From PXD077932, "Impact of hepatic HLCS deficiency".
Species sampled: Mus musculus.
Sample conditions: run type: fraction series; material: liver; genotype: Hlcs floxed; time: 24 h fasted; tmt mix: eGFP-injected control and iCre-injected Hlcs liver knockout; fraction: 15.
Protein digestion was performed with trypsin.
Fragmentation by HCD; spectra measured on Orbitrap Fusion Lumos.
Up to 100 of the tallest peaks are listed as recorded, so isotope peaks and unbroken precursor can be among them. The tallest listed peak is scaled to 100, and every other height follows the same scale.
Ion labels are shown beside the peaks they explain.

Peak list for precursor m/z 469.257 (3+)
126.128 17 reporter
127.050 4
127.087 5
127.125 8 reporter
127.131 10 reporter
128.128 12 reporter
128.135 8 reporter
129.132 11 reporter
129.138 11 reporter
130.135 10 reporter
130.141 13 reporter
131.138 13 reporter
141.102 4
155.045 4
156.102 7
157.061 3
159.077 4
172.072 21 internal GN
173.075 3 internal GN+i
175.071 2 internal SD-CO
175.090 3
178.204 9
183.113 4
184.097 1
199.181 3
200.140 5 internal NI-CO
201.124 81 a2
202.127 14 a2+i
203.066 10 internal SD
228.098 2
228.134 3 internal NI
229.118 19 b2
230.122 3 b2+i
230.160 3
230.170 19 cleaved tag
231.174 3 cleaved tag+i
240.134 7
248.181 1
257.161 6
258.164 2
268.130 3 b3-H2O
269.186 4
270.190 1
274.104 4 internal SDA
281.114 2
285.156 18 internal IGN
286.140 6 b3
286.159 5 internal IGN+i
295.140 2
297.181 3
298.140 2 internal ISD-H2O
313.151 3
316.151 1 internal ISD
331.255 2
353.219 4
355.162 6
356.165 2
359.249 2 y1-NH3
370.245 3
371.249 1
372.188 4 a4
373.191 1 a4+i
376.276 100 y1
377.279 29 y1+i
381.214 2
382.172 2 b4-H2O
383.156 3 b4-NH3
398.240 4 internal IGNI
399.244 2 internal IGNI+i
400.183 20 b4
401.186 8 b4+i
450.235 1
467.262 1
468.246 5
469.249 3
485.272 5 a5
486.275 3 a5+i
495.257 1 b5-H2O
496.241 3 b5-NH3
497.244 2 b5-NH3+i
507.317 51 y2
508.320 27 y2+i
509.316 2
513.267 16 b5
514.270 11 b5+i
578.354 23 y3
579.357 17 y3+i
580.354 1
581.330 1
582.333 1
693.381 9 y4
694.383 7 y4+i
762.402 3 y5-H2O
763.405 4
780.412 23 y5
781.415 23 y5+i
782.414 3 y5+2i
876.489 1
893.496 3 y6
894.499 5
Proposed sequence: DIGNIISDAMK[TMT6plex]
Est. probability: 0.99
Molecular formula: C57[13C]4H105N14[15N]O20S; From protein: 60 kDa heat shock protein, mitochondrial (Hspd1, P63038); Protein's organism: Mus musculus; Neutral mass: 1404.749 Da; Order not shown by the fragments: D1-I2